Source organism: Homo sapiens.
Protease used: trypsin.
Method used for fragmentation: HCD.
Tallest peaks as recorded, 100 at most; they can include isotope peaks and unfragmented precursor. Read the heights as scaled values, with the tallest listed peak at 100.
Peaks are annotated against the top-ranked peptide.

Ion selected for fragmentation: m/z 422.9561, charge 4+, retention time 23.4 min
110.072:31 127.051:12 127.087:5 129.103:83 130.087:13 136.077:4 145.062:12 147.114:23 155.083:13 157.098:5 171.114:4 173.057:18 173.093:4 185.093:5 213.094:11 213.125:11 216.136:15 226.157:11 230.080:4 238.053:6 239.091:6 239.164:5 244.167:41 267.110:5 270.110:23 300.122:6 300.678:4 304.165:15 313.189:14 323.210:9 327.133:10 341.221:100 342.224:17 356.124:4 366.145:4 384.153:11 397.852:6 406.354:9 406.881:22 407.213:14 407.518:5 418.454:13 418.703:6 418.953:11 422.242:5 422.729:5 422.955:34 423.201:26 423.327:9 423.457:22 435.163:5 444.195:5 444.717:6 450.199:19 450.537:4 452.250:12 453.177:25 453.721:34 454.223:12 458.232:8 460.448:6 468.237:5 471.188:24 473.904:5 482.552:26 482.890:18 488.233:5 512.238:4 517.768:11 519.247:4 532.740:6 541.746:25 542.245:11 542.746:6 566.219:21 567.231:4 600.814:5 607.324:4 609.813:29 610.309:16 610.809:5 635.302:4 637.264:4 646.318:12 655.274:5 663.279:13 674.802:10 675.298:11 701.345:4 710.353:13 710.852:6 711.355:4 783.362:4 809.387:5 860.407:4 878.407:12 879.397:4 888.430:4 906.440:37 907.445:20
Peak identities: y1 at 147.11; y2 at 244.17; y3 at 341.22; y3++ at 171.11; y5 at 607.32; y5++ at 304.17; y7 at 809.39; y8 at 906.44; y8++ at 453.72; y9++ at 517.77; y11++ at 609.81; y11+++ at 406.88; y14++ at 710.35; y14+++ at 473.90; b2 at 155.08; b3 at 270.11; b4 at 327.13; b5 at 384.15; b6 at 471.19; b8 at 655.27; b9 at 783.36; b12++ at 541.75; b14++ at 674.80; b14+++ at 450.20; b15+++ at 482.55; y1-H2O at 129.10; y1-NH3 at 130.09; y2-H2O at 226.16; y3-H2O at 323.21; y4-H2O at 452.25; y8-H2O at 888.43; y8-H2O++ at 444.72; y11-H2O++ at 600.81; y14-H2O++ at 701.35; b5-H2O at 366.15; b6-H2O at 453.18; b8-H2O at 637.26; b12-H2O++ at 532.74; a2 at 127.09; p-H2O++++ at 418.45; p-NH3++++ at 418.70; p++++ at 422.96; internal-GS-H2O at 127.05; internal-GS at 145.06; internal-SP-CO at 157.10; internal-GD at 173.06; internal-SP at 185.09; internal-SK at 216.14; internal-GDG at 230.08; internal-HE at 267.11; internal-PSD at 300.12; internal-PSK at 313.19; internal-PSDHEP at 663.28; immonium H at 110.07; y3 13C at 342.22; y11+++ 13C at 407.21; p-NH3++++ 13C at 418.95; b14+++ 13C at 450.54; y8++ 13C at 454.22; b15+++ 13C at 482.89; b12++ 13C at 542.25; b12++ 13C2 at 542.75; y11++ 13C at 610.31; y11++ 13C2 at 610.81; b14++ 13C at 675.30; y14++ 13C at 710.85; y14++ 13C2 at 711.36; y8 13C at 907.45
Leading candidate: PGDGGSPSKPSDHEPPK - 99%
PTMs: none
Elemental formula: C71H109N21O27
Calculated monoisotopic mass: 1687.7802 Da
Error: +8.9 ppm
Cleavages seen: 12 of 16
Protein match: Insulin receptor substrate 4 (IRS4, O14654)
Position in protein: 867-883
Taxon: Homo sapiens
Precursor neutral mass: 1687.795 Da
Residues the ladder does not order: P1-G2, P7-S8, S11-D12, H13-E14